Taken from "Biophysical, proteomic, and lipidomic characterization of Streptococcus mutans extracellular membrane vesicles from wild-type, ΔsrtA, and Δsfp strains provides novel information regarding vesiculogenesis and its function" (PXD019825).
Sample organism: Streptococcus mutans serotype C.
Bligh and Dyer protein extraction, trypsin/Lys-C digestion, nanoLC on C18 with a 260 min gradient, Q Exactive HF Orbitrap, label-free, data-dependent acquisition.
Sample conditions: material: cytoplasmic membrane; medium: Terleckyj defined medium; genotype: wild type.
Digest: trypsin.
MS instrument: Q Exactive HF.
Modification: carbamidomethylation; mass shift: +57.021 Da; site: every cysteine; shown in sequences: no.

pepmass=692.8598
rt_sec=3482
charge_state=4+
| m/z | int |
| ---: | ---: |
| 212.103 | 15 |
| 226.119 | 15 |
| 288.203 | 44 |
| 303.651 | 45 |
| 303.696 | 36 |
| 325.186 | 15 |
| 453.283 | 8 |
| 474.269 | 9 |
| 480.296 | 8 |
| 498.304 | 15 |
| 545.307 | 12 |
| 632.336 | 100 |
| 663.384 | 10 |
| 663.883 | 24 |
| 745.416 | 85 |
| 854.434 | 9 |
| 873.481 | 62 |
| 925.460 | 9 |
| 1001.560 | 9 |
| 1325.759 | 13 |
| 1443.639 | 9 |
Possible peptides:
1. AANKIYYTHSMYPGGLKQISAGELR (very likely)
Mods: none | Molecular formula: C124H194N34O36S | Calculated mass: 2767.4116 Da | Precursor mass error: -0.5 ppm | Backbone bonds with an ion: 10 of 24 | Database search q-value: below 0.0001 | Taxon: Streptococcus mutans
Peaks accounted for: 288.20 is y2 +LR | 474.27 is y4 +GE | 545.31 is y5 +A | 632.34 is y6 +S | 745.42 is y7 +I | 873.48 is y8 +Q | 1001.56 is y9 +K | 1325.76 is y13 | 663.38 is y13(2+) | 498.30 is b5 | 925.46 is b8 +YYT | 480.30 is b5-18 | 212.10 is int PGG | 325.19 is int PGGL | 453.28 is int PGGLK